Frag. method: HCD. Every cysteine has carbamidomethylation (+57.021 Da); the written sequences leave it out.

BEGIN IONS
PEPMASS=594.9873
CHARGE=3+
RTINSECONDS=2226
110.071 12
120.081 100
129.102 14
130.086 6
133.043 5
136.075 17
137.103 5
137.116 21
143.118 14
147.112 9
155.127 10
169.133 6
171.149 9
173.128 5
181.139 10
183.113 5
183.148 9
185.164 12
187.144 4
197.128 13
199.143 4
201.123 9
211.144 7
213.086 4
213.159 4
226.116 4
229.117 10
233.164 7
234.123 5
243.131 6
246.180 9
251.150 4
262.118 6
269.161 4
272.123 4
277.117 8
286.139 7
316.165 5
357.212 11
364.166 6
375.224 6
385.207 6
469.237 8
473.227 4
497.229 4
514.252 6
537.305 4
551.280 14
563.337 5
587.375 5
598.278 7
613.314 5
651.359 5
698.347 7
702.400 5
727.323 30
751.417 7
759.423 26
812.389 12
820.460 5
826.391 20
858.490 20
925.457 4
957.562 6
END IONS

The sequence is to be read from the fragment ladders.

A precursor at m/z 594.9873 with charge 3+ means a neutral mass of 1781.940 Da.

Reading the y ions from the C-terminus, with water plus a proton (19.018) as the start:
y1 147.112: +128.094 = K
y2 246.180: +99.068 = V
y3 375.224: +129.044 = E
y5 587.375: +212.151 = perhaps L/I + V (order unknown)
y6 702.400: +115.025 = D
y7 759.423: +57.023 = G
y8 858.490: +99.067 = V
y9 957.562: +99.072 = V
Taking the last y ion from MH+ leaves 825.39 = a gap, not read here

Take a proton (1.007) as the start and read the b series from the N-terminus:
b 469.237: +468.230 = a gap, not read here
b 598.278: +129.041 = E
b 727.323: +129.045 = E
b 826.391: +99.068 = V
b 925.457: +99.066 = V

From these steps alone: [468.230]EEVVVGD[212.151]EVK.

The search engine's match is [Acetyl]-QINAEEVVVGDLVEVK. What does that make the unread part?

468.230 Da is [Acetyl]-QINA, whose residues add up to 468.233.
212.151 Da is LV, whose residues add up to 212.152.
Total: 1781.941 Da calculated, 1781.940 Da from the precursor.

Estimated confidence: 99%
Matched peaks: y1-H2O at 129.102, y1-NH3 at 130.086, y1 at 147.112, y2 at 246.180, int. VGD at 272.123, int. GDL at 286.139, y3-H2O at 357.212, y3 at 375.224, int. VGDL at 385.207, b4 at 469.237, y5 at 587.375, b5 at 598.278, y6 at 702.400, b6 at 727.323, y7 at 759.423, b7 at 826.391, y8 at 858.490, b8 at 925.457, y9 at 957.562